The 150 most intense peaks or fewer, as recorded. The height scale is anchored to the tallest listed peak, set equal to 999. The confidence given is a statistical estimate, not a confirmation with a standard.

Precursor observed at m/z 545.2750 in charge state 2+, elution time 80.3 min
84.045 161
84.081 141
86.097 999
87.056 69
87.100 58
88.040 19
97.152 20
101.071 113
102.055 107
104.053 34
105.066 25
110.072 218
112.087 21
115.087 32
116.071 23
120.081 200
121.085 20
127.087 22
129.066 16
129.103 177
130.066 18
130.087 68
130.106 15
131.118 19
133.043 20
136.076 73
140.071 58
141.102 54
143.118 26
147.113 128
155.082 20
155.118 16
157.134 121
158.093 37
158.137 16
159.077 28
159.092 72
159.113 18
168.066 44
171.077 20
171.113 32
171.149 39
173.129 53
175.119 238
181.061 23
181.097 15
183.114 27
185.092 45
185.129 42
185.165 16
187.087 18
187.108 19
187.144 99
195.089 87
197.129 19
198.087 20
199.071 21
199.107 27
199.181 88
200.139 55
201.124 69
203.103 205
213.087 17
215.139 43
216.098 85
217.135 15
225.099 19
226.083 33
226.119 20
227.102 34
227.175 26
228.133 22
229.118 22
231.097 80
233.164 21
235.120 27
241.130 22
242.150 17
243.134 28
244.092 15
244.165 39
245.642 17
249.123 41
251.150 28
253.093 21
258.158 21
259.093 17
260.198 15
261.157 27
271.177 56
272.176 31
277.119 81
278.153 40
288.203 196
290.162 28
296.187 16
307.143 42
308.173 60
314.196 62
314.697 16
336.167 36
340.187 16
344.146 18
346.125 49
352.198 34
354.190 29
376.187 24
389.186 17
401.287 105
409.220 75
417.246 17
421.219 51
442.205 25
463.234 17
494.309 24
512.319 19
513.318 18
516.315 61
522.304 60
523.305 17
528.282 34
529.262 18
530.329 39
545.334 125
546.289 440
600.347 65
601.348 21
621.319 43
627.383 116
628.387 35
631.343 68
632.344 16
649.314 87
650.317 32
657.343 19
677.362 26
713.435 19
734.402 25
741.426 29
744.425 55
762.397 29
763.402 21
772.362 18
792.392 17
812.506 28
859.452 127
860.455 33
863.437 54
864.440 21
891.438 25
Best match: TEDLDDIIR, 99%
Modifications: none
Elemental formula: C45H76N12O19
Species: Mus musculus
Neutral mass: 1088.535 Da
Peak assignments: 175.12 y1+, 288.20 y2+, 401.29 y3+, 516.32 y4+, 631.34 y5+, 744.43 y6+, 859.45 y7+, 231.10 b2+, 346.13 b3+, 158.09 y1-NH3+, 271.18 y2-NH3+, 213.09 b2-H2O+, 203.10 a2+, 344.15 DLD internal, 84.05 imm. E-H2O, 86.10 imm. L/I, 88.04 imm. D, 102.06 imm. E, 112.09 imm. R-NH3, 87.10 imm. L/I M+1, 632.34 y5+ M+1, 860.46 y7+ M+1

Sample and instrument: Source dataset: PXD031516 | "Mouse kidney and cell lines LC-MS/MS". The sample comes from Mus musculus. Recorded for this sample: genotype: wild type. Proteolysis: trypsin. Fragmentation = HCD.